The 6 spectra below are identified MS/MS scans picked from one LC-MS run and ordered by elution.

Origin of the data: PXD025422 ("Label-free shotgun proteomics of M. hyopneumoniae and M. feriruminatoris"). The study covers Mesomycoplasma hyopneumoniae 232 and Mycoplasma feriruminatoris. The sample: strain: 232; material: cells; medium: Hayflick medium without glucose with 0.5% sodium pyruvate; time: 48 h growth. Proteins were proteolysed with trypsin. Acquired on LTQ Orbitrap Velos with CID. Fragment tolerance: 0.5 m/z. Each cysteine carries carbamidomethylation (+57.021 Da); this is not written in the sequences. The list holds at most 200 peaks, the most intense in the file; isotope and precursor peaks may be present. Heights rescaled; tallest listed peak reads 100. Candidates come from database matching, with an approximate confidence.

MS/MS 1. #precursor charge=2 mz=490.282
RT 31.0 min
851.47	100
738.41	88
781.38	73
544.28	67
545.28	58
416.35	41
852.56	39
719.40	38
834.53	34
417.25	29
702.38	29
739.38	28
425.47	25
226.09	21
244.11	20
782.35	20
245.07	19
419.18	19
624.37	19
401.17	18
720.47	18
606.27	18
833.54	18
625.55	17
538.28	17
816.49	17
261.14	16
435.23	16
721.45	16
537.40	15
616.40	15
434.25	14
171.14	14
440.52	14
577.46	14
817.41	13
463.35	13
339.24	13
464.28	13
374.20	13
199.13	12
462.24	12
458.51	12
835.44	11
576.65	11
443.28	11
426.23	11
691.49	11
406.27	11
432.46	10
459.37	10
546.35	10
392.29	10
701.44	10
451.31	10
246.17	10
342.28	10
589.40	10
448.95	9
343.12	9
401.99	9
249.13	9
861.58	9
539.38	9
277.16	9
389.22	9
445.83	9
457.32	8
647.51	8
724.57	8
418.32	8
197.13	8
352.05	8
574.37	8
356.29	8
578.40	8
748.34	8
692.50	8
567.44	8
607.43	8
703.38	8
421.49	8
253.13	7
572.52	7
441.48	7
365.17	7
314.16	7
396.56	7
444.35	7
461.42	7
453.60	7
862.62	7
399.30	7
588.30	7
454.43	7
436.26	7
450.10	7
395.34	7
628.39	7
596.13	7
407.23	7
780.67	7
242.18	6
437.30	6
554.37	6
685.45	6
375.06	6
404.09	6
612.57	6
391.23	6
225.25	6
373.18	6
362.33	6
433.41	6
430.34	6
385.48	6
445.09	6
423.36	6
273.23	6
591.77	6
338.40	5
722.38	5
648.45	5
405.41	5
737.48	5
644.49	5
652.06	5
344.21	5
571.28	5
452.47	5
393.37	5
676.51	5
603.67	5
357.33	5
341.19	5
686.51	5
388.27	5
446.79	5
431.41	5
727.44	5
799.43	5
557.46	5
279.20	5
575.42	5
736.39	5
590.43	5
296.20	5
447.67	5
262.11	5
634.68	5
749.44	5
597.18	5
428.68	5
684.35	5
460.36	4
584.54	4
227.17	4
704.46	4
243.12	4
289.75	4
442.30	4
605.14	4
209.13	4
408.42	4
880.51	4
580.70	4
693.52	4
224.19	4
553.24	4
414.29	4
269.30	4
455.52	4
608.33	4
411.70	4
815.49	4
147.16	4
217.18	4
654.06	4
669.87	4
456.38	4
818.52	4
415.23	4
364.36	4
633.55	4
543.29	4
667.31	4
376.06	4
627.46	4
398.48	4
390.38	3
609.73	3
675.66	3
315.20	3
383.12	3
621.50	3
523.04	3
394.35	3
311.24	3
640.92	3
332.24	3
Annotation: y1 147.16, y2 261.14, y3 374.20, y4 537.40, y5 624.37, y6 738.41, y7 851.47, b2 242.18, b4 443.28, b5 606.27, b6 719.40, b7 833.54, y2-NH3 244.11, b2-H2O 224.19, b3-NH3 339.24, b5-H2O 588.30, b6-H2O 701.44, b6-NH3 702.38, b7-H2O 815.49, b5+i 607.43, b6-NH3+i 703.38, b6+i 720.47, y6+i 739.38, y7+i 852.56
Leading candidate: KLNSYLNK
Assignment confidence: high, 99%
Organism: Mesomycoplasma hyopneumoniae
Neutral mass: 978.549 Da

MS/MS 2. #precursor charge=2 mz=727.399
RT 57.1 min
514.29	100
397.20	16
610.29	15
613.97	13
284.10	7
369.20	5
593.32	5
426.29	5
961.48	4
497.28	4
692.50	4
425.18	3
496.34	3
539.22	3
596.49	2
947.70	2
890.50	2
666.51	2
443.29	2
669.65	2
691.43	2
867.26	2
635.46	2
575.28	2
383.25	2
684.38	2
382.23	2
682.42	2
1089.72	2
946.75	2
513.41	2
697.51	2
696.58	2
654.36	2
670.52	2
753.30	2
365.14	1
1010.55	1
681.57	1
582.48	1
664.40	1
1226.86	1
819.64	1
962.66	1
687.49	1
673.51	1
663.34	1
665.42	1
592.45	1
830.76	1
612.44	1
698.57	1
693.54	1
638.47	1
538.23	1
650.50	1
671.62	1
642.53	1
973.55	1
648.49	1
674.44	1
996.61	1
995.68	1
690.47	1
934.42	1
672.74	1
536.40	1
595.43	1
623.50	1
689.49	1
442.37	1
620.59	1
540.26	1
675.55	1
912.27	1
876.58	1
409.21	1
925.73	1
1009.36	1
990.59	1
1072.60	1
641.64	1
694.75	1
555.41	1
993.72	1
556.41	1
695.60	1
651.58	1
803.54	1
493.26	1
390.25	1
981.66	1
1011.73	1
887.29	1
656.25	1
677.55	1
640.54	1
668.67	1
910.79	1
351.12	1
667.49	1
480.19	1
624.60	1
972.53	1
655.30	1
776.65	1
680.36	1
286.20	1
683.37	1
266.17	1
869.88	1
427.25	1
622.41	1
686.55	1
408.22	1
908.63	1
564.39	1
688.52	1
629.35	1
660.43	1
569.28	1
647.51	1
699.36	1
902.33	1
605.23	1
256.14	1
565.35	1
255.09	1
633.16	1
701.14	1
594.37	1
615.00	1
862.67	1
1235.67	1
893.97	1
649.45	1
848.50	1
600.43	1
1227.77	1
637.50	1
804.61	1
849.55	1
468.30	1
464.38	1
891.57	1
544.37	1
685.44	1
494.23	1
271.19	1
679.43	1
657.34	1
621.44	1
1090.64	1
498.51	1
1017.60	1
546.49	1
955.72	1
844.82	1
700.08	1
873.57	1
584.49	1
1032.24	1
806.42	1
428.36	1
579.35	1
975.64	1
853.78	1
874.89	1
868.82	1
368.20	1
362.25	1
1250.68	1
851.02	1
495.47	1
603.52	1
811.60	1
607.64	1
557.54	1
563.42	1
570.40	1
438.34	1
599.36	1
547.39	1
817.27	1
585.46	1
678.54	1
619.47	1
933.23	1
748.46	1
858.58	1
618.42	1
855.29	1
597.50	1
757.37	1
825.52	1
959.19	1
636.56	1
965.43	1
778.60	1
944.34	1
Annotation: y8 890.50, y9 961.48, y11²⁺ 613.97, b6 635.46, y5-NH3 575.28, b6+i 636.56, y8+i 891.57, y9+i 962.66
Leading candidate: VQHQAALNQFLGK
Assignment confidence: fairly high, 90%
Organism: Mesomycoplasma hyopneumoniae
Neutral mass: 1452.783 Da

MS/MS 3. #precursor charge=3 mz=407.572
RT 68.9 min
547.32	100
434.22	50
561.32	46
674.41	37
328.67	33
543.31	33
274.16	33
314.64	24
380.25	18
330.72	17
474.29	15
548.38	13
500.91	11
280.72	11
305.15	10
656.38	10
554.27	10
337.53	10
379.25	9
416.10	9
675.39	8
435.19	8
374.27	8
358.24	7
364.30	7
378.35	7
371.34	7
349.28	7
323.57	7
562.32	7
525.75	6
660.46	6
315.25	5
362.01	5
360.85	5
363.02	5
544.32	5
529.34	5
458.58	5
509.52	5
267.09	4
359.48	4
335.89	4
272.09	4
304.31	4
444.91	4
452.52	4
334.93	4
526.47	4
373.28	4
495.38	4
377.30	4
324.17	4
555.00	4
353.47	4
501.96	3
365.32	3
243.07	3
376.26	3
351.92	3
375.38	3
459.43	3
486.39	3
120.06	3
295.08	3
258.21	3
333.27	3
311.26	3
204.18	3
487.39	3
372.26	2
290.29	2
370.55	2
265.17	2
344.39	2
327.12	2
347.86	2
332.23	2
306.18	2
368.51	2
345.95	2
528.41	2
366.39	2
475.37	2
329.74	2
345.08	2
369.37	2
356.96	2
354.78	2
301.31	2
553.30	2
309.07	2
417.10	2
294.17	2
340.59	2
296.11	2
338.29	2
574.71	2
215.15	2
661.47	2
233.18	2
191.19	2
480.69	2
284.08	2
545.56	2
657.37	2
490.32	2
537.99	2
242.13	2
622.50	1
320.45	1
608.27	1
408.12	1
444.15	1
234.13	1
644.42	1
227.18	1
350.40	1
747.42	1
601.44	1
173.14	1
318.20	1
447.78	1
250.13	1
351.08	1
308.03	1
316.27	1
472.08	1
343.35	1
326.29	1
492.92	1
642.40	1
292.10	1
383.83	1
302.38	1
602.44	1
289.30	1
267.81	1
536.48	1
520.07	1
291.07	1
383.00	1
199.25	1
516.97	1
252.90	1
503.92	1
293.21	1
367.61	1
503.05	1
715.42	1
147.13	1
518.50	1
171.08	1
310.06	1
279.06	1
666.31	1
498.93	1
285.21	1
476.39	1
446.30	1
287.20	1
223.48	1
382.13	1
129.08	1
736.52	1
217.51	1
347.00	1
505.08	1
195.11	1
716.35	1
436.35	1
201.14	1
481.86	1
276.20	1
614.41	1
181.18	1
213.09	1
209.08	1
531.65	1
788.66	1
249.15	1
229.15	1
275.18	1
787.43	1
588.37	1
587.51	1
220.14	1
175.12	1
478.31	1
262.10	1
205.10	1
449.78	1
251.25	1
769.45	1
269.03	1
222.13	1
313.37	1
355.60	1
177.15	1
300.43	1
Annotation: y2 204.18, y3 305.15, y4 434.22, y5 547.32, y5²⁺ 274.16, y6 660.46, y6²⁺ 330.72, y7²⁺ 374.27, b3 327.12, b4 474.29, b5 561.32, b6 674.41, b6²⁺ 337.53, b5-H2O 543.31, b6-H2O 656.38, b6-H2O²⁺ 328.67, F immonium 120.06, y4+i 435.19, b4+i 475.37, y5+i 548.38, b5+i 562.32, b6-H2O+i 657.37, y6+i 661.47, b6+i 675.39
Leading candidate: RLGFSILETGK
Assignment confidence: high, 99%
Organism: Mesomycoplasma hyopneumoniae
Neutral mass: 1219.694 Da

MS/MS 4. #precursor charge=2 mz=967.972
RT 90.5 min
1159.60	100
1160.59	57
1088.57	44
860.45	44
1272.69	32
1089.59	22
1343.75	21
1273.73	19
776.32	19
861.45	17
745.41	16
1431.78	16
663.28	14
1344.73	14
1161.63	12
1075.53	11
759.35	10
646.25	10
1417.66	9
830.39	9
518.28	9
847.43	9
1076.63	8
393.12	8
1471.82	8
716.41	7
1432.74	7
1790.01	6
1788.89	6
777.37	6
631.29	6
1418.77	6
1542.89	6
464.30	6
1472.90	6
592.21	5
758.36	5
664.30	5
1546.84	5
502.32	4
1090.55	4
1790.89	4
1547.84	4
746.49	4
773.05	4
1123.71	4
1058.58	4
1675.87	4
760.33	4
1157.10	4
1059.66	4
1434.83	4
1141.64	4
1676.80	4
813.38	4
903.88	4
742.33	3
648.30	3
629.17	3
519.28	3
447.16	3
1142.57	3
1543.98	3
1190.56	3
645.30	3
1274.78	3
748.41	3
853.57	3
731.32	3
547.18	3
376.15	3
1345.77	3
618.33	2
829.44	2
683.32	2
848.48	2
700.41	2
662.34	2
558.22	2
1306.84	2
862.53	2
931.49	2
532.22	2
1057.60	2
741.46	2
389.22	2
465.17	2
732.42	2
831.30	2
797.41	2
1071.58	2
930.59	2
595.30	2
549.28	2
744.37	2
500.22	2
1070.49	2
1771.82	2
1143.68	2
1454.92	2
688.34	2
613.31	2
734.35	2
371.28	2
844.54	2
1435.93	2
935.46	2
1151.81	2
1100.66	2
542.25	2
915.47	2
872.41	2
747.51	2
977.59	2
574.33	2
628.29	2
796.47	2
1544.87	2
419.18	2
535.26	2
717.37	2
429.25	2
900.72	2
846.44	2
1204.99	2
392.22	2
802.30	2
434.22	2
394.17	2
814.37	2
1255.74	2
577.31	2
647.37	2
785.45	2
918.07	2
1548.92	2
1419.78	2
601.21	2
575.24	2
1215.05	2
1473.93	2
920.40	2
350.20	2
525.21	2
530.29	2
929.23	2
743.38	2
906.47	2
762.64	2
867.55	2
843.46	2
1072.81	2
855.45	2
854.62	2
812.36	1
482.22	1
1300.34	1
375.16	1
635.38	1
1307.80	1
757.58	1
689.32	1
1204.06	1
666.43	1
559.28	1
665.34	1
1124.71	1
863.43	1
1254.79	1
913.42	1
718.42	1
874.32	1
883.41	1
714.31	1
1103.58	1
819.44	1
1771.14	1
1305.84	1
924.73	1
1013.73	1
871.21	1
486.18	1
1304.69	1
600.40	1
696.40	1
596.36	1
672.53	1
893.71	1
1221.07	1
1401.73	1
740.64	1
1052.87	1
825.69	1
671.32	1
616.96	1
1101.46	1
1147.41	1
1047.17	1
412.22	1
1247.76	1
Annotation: y3 389.22, y4 518.28, y5 631.29, y6 745.41, y7 860.45, y9 1088.57, y10 1159.60, y11 1272.69, y12 1343.75, y13 1471.82, y14 1542.89, b3 393.12, b4 464.30, b5 592.21, b6 663.28, b7 776.32, b8 847.43, b10 1075.53, b11 1190.56, b13 1417.66, b14 1546.84, b15 1675.87, b16 1788.89, y4-H2O 500.22, y5-H2O 613.31, y9-H2O 1070.49, y9-NH3 1071.58, y10-H2O 1141.64, b3-NH3 376.15, b4-NH3 447.16, b6-H2O 645.30, b6-NH3 646.25, b7-H2O 758.36, b7-NH3 759.35, b8-H2O 829.44, b8-NH3 830.39, b10-H2O 1057.60, b10-NH3 1058.58, b16-NH3 1771.82, a7 748.41, b3+i 394.17, b4+i 465.17, y4+i 519.28, b6-NH3+i 647.37, b6+i 664.30, y6+i 746.49, b7-NH3+i 760.33, b7+i 777.37, b8-NH3+i 831.30, b8+i 848.48, y7+i 861.45, b10+i 1076.63, y9+i 1089.59, y10+i 1160.59, y11+i 1273.73, y12+i 1344.73, b13+i 1418.77, y13+i 1472.90, y14+i 1543.98, b14+i 1547.84, b15+i 1676.80, b16+i 1790.01
Leading candidate: NDYAQAIAEVDNIEEIK
Assignment confidence: high, 99%
Organism: Mesomycoplasma hyopneumoniae
Neutral mass: 1933.929 Da

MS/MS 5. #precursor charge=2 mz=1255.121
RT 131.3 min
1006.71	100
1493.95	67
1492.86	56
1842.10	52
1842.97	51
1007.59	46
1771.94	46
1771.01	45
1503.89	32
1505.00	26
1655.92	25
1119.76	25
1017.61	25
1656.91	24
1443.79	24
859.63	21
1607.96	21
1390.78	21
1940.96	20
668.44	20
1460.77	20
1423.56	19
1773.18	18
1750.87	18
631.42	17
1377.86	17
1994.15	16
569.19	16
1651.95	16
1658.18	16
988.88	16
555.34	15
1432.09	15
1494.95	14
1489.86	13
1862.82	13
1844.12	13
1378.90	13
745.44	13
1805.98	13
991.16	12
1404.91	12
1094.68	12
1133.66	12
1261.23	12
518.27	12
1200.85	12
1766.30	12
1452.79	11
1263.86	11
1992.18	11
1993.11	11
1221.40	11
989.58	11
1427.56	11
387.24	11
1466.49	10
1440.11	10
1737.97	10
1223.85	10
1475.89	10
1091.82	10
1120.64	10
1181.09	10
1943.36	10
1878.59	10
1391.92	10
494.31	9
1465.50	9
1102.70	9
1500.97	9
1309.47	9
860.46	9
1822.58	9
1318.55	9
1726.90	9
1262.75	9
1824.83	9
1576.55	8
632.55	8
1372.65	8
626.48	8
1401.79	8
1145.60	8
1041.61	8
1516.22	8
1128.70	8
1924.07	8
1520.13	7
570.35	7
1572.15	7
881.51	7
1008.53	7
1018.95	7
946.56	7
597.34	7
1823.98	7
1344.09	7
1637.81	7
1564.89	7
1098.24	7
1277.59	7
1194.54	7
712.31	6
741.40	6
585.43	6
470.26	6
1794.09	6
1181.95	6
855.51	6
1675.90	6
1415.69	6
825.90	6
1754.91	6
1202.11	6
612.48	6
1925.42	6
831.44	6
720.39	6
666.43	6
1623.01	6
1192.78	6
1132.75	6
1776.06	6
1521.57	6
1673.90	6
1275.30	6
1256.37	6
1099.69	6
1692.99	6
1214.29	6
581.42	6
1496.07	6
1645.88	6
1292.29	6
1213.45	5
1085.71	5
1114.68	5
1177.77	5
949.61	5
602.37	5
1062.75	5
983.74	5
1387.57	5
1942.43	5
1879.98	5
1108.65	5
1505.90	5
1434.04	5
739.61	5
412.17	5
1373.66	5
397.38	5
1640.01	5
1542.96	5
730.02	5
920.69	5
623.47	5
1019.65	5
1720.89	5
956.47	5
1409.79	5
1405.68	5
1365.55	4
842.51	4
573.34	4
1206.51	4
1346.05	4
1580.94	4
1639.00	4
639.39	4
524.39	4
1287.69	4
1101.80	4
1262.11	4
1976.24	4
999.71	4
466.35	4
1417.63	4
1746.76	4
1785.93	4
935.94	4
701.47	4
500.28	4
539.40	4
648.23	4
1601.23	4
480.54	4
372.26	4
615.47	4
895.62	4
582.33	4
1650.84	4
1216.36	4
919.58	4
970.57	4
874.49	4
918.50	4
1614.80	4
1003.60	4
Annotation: y4 518.27, y5 631.42, y6 745.44, y7 859.63, y8 1006.71, y9 1119.76, y11 1377.86, y12 1492.86, y13 1655.92, y14 1771.01, y15 1842.10, y16 1940.96, b7 668.44, b8 739.61, b10 1017.61, b11 1132.75, b13 1390.78, b14 1503.89, b15 1650.84, b18 1992.18, y9-H2O 1101.80, y9-NH3 1102.70, y15-H2O 1823.98, y16-NH3 1924.07, b10-H2O 999.71, b11-H2O 1114.68, y8-NH3 or a10 989.58, a14 or y12-NH3 1475.89, y5+i 632.55, y7+i 860.46, y8+i 1007.59, y9+i 1120.64, y11+i 1378.90, b13+i 1391.92, b14+i 1505.00, y13+i 1656.91, y14+i 1771.94, y15+i 1842.97, b18+i 1993.11
Leading candidate: LALAEAVADYDEEIFNNLLEEK
Assignment confidence: high, 99%
Organism: Mesomycoplasma hyopneumoniae
Neutral mass: 2508.227 Da

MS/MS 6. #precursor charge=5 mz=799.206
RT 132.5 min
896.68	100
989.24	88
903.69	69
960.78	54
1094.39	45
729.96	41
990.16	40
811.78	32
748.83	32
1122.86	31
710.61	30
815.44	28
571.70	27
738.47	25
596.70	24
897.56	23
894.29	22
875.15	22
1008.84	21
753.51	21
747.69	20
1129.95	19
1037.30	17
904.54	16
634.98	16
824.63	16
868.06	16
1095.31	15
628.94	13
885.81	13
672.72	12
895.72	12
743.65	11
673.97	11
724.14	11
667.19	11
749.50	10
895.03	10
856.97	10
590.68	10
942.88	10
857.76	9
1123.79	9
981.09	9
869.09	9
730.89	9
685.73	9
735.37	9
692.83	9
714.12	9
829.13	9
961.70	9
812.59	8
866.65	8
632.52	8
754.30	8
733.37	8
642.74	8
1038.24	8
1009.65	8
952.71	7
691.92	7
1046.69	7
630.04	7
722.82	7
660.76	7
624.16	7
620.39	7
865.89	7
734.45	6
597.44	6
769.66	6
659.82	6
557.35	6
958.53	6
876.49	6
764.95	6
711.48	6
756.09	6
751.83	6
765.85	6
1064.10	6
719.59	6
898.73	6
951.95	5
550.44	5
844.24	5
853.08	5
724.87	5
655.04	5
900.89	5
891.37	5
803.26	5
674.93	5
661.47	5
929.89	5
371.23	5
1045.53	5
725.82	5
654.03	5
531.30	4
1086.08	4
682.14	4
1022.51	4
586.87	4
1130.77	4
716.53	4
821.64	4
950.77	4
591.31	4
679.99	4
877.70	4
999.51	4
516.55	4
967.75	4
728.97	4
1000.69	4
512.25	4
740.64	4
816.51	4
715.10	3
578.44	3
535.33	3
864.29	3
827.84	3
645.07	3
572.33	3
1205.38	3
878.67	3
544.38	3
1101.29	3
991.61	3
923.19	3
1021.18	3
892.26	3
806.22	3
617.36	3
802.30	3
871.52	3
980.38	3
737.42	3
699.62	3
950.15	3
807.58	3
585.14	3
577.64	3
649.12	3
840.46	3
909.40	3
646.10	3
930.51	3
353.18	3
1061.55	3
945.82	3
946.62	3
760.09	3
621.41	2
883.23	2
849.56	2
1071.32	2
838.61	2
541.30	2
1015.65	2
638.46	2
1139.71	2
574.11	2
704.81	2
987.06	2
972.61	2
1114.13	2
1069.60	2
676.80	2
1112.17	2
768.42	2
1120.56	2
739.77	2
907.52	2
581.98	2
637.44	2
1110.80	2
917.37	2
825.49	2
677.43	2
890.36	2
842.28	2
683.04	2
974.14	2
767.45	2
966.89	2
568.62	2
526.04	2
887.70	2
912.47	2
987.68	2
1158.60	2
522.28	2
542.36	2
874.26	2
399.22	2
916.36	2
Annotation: y3 371.23, y9 1022.51, y12²⁺ 632.52, y14²⁺ 710.61, y16²⁺ 811.78, y17²⁺ 868.06, y18²⁺ 896.68, y19²⁺ 960.78, y20²⁺ 989.24, y22²⁺ 1094.39, y22³⁺ 729.96, y23²⁺ 1122.86, y23³⁺ 748.83, b13²⁺ 673.97, b14²⁺ 738.47, b16²⁺ 824.63, b17²⁺ 875.15, b18²⁺ 903.69, b20²⁺ 1008.84, b23²⁺ 1129.95
Leading candidate: TPGHPEYGHTLGVEATTGPLGQGIAMGVGLAMAQAHLHSK
Assignment confidence: fairly high, 90%
Organism: Mesomycoplasma hyopneumoniae
Neutral mass: 3990.994 Da